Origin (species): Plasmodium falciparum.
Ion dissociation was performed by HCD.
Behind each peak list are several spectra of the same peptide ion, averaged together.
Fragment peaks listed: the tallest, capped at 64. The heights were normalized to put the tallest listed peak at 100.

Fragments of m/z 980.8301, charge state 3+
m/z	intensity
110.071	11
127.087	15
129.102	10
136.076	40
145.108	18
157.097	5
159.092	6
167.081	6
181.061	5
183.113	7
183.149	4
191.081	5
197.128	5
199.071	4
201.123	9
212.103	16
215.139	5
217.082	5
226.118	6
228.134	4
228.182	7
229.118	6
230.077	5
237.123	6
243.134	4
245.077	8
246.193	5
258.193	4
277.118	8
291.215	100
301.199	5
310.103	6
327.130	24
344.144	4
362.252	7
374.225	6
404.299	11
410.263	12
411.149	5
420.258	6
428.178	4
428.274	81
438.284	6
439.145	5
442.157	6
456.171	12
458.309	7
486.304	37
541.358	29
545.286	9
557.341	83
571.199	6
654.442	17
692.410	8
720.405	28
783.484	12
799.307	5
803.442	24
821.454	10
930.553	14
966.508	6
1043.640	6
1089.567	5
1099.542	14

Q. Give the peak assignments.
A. y1 at 291.215, b4 at 557.341, y2 at 428.274, Imm-Y at 136.076, b3 at 486.304, y3 at 541.358, b5 at 720.405, b6-H2O at 803.442, internal DPN at 327.130, whole tag at 145.108, y4 at 654.442, internal PN at 212.103, y6 at 930.553, b8 at 1099.542, y5 at 783.484, internal PNDE at 456.171, y2-H2O at 410.263, Imm-H at 110.071, b6 at 821.454, internal DL-CO at 201.123, internal DE at 245.077, a5 at 692.410, internal FE at 277.118, a3 at 458.309, b7-H2O at 966.508, internal DPND at 442.157, y7 at 1043.640, internal DL at 229.118, internal EL-CO at 215.139, internal DE-CO at 217.082, internal ND at 230.077, internal EL at 243.134, b1 at 258.193, internal YTY at 428.178, internal DEV at 344.144

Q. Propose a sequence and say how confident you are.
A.
- (itraq4)-LDLAYTYDPNDEVEDLFELIHK(itraq4)	confident, 99%

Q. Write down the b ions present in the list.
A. b1, b3, b4, b5, b6 and b8.

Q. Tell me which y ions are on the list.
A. y1, y2, y3, y4, y5, y6 and y7.

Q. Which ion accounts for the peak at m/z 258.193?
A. The signal at m/z 258.193 is annotated b1: the first residue (L), charge 1+.